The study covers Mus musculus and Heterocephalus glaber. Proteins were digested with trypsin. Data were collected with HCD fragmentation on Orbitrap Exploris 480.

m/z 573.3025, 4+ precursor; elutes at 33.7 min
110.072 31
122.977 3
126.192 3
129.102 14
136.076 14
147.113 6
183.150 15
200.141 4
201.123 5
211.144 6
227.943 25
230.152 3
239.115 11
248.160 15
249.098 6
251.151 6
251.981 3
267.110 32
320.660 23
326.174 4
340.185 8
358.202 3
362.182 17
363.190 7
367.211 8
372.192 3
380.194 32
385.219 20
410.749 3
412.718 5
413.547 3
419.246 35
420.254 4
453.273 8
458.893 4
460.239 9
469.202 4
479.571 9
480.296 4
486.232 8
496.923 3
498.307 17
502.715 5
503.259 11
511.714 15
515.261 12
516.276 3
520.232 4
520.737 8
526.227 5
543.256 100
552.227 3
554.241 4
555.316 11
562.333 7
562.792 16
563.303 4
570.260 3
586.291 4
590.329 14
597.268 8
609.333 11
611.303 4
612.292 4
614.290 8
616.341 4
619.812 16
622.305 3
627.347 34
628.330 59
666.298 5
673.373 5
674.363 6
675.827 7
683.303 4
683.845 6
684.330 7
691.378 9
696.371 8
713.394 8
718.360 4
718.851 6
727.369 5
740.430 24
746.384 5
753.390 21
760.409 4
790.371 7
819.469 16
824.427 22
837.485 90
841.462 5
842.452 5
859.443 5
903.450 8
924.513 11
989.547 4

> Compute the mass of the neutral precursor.
2289.181 Da, from (m/z − 1.00728) × 4.

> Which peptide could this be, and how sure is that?
HELYPIAKGDNQSPIELHTK
Confidence in the match: very high
Also possible: none found

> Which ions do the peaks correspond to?
110.07 (immonium H), 129.10 (y1-H2O), 136.08 (immonium Y), 147.11 (y1), 183.15 (internal PI-CO), 200.14 (internal AK), 211.14 (internal PI), 230.15 (y2-H2O), 239.12 (a2), 248.16 (y2), 249.10 (b2-H2O), 251.15 (internal LH), 267.11 (b2), 320.66 (b5²⁺), 340.19 (internal PIE), 362.18 (b3-H2O), 367.21 (y3-H2O), 380.19 (b3), 385.22 (y3), 412.72 (b7²⁺), 413.55 (b11³⁺), 419.25 (y7²⁺), 453.27 (internal PIEL), 480.30 (y4-H2O), 498.31 (y4), 515.26 (a4), 543.26 (b4), 562.79 (b10²⁺), 590.33 (internal PIELH), 609.33 (y5-H2O), 611.30 (b11-NH3²⁺), 619.81 (b11²⁺), 622.31 (b5-H2O), 627.35 (y5), 683.85 (b12²⁺), 691.38 (internal PIELHT), 718.36 (b13-H2O²⁺), 718.85 (b13-NH3²⁺), 727.37 (b13²⁺), 740.43 (y6), 753.39 (b6), 760.41 (y14-H2O²⁺), 819.47 (y7-H2O), 824.43 (b7), 837.49 (y7), 924.51 (y8)

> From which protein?
Carbonic anhydrase 3 (Ca3, P16015, Mus musculus), residues 17 to 36; it is shared, with other genes numbering 2.